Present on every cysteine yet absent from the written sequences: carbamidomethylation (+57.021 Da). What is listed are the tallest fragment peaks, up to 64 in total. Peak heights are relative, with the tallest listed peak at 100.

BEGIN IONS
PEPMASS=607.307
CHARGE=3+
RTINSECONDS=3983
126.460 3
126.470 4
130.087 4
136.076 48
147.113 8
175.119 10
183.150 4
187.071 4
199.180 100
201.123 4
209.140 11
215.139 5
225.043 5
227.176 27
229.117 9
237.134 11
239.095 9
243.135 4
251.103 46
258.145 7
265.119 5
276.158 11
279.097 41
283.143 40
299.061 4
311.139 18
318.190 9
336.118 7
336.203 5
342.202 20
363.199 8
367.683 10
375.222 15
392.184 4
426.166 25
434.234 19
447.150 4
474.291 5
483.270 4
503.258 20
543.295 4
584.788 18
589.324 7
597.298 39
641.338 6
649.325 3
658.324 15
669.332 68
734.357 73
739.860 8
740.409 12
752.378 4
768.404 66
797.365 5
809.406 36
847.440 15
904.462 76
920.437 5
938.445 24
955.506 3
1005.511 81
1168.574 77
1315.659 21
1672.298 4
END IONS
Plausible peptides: {"LLDYFYTGLHYASTR": "secure, 99%"}
Molecular formula: C86H122N20O24 | Intensity explained: 68% | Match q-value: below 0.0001 | Order not fixed by the main ion series: S13-T14
Identified fragments: 136.08: imm(Y), 175.12: y1, 199.18: a2, 201.12: internal LD-CO, 227.18: b2, 229.12: internal LD, 251.10: internal DY-CO, 265.12: internal YT, 279.10: internal DY, 283.14: internal YF-CO, 311.14: internal YF, 342.20: b3, 363.20: y3, 367.68: y6²⁺, 392.18: internal LDY, 426.17: internal DYF, 434.23: y4, 503.26: y9²⁺, 584.79: y10²⁺, 597.30: y5, 649.33: y11-H2O²⁺, 658.32: y11²⁺, 734.36: y6, 739.86: y12²⁺, 797.37: y13²⁺, 847.44: y7, 904.46: y8, 1005.51: y9, 1168.57: y10

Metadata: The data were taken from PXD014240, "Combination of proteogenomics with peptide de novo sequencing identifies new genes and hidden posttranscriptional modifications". Organism: Sordaria macrospora. Recorded for this sample: strain: R19027 (wild type); genotype: wild type; genome: PRJNA391581; material: mycelium; time: 7 days; medium: BMM liquid medium; method: trypsin digestion, pH 8. The digest was prepared with trypsin.